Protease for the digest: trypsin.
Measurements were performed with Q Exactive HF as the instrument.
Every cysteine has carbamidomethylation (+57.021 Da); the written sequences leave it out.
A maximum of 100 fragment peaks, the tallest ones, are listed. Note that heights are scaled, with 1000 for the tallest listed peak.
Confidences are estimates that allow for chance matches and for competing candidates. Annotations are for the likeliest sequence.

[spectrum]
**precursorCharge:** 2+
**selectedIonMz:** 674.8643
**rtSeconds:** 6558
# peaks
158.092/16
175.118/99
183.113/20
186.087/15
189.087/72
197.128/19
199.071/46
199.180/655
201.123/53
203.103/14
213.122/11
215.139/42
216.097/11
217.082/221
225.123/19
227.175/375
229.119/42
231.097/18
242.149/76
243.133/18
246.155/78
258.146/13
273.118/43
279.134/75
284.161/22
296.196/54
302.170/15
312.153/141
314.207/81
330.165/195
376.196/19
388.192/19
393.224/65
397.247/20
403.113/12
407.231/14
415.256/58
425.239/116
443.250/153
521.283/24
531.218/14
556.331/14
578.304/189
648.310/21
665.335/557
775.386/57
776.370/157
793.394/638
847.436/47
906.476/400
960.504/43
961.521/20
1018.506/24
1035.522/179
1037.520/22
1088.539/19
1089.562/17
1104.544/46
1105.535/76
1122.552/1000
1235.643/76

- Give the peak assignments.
  y1 +R 175.118, y2 +A 246.155, y3 +F 393.224, y4 +Q 521.283, y5 +G 578.304, y6 +S 665.335, y7 +Q 793.394, y8 +I 906.476, y9 +E 1035.522, y10 +S 1122.552, y11 +L 1235.643, b2 +IL 227.175, b3 +S 314.207, b4 +E 443.250, b5 +I 556.331, y1-NH3 158.092, y3-NH3 376.196, y6-NH3 648.310, y7-H2O 775.386, y7-NH3 776.370, y7-H2O²⁺ 388.192, y10-H2O 1104.544, y10-NH3 1105.535, b3-H2O 296.196, b4-H2O 425.239, a2 199.180, a4 415.256, internal LS-H2O 183.113, internal GQ 186.087, internal SE-CO 189.087, internal SE-H2O 199.071, internal LS 201.123, internal EI-CO 215.139, internal QS 216.097, internal SE 217.082, internal EI-H2O 225.123, internal IQ 242.149, internal EI 243.133, internal QSG 273.118, internal LSE-H2O 312.153, internal LSE 330.165

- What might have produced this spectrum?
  {"ILSEIQSGQFAR": 0.99}